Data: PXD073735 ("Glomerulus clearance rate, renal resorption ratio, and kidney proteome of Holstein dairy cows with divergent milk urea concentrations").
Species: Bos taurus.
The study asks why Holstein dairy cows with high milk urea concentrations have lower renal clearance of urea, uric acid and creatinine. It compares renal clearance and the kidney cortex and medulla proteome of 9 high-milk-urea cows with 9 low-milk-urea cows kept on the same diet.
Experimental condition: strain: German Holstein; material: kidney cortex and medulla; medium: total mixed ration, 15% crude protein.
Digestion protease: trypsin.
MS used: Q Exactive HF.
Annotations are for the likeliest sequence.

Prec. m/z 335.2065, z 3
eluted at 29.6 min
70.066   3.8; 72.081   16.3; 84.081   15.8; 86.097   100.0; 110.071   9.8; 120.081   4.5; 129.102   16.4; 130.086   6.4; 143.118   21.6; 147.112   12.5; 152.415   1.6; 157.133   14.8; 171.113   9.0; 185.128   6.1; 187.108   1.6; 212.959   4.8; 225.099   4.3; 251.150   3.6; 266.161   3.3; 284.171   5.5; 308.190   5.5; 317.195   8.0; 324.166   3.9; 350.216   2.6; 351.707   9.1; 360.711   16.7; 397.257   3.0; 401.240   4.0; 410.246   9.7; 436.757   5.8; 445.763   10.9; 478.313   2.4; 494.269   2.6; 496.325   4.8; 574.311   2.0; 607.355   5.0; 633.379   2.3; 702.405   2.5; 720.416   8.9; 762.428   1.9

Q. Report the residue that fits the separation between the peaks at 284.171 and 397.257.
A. The observed gap, 113.086, agrees with the residue mass of leucine or isoleucine (L/I), 113.084.

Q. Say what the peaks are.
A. y(1) at 147.112, y(2) at 284.171, y(3) at 397.257, y(4) at 496.325, y(5) at 633.379, y(5)(2+) at 317.195, y(6) at 720.416, y(6)(2+) at 360.711, y(7)(2+) at 410.246, y(8)(2+) at 445.763, b(2) at 185.128, b(6) at 607.355, y(1)-H2O at 129.102, y(1)-NH3 at 130.086, y(2)-H2O at 266.161, y(4)-H2O at 478.313, y(6)-H2O at 702.405, y(6)-H2O(2+) at 351.707, y(7)-H2O(2+) at 401.240, y(8)-H2O(2+) at 436.757, a(2) at 157.133, internal-AV-CO at 143.118, internal-AV at 171.113, internal-VS at 187.108, internal-SH at 225.099, internal-IH at 251.150, internal-VSH at 324.166, internal-HVI at 350.216, imm(V) at 72.081, imm(K-NH3) at 84.081, imm(L/I) at 86.097, imm(H) at 110.071

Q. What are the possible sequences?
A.
- LAVSHVIHK (0.99)

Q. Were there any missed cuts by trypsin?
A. No missed sites.